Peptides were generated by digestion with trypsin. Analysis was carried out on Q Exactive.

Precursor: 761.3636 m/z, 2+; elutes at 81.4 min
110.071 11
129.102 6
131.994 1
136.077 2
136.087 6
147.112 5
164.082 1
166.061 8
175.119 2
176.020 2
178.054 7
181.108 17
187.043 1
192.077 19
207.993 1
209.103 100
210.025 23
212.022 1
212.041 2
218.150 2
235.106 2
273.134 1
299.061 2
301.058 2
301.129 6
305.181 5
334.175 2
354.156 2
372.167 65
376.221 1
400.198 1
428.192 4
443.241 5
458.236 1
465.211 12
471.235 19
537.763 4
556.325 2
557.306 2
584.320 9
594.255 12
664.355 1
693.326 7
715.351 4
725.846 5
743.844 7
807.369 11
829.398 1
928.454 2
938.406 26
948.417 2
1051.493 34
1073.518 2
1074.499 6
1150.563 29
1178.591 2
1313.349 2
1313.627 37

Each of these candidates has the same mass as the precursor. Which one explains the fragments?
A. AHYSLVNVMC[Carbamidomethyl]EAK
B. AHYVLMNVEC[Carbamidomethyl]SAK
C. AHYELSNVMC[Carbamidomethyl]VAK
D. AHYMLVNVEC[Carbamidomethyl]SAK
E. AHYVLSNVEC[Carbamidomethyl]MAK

B. Totals of matched b and y ions: 7 for A, 18 for B, 7 for C, 15 for D and 11 for E.

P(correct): 0.99
Fragment annotation: 110.071 = imm. H | 129.102 = y1-H2O+ | 136.077 = imm. Y | 147.112 = y1+ | 181.108 = a2+ | 209.103 = b2+ | 218.150 = y2+ | 273.134 = int. HY-CO | 301.129 = int. HY | 305.181 = y3+ | 354.156 = b3-H2O+ | 372.167 = b3+ | 376.221 = int. YVL | 400.198 = int. HYV | 443.241 = a4+ | 465.211 = y4+ | 471.235 = b4+ | 556.325 = a5+ | 584.320 = b5+ | 594.255 = y5+ | 693.326 = y6+ | 715.351 = b6+ | 725.846 = y12++ | 807.369 = y7+ | 829.398 = b7+ | 938.406 = y8+ | 1051.493 = y9+ | 1150.563 = y10+ | 1313.627 = y11+